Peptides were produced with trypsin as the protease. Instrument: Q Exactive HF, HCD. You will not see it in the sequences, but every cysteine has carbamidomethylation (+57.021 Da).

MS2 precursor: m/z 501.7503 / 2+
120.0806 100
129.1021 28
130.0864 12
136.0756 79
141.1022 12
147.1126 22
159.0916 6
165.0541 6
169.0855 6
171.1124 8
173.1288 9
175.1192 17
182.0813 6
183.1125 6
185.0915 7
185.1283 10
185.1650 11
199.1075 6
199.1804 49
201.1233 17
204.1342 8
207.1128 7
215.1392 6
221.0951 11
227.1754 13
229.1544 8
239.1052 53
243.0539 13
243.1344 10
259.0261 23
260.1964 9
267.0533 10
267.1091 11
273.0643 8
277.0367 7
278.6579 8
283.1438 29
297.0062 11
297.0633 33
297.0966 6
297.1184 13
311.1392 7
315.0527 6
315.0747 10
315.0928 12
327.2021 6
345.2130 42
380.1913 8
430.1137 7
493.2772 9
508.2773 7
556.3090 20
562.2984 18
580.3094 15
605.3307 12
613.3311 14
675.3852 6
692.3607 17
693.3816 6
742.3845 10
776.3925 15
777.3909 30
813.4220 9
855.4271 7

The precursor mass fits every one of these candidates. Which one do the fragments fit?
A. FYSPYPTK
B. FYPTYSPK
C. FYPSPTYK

Selected: A, FYSPYPTK.

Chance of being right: 99%
Peak labels: imm. F at 120.0806 | y1-H2O at 129.1021 | y1-NH3 at 130.0864 | imm. Y at 136.0756 | y1 at 147.1126 | a2 at 283.1438 | b2 at 311.1392 | y3-H2O at 327.2021 | y3 at 345.2130 | y4 at 508.2773 | y5 at 605.3307 | y6 at 692.3607 | y7 at 855.4271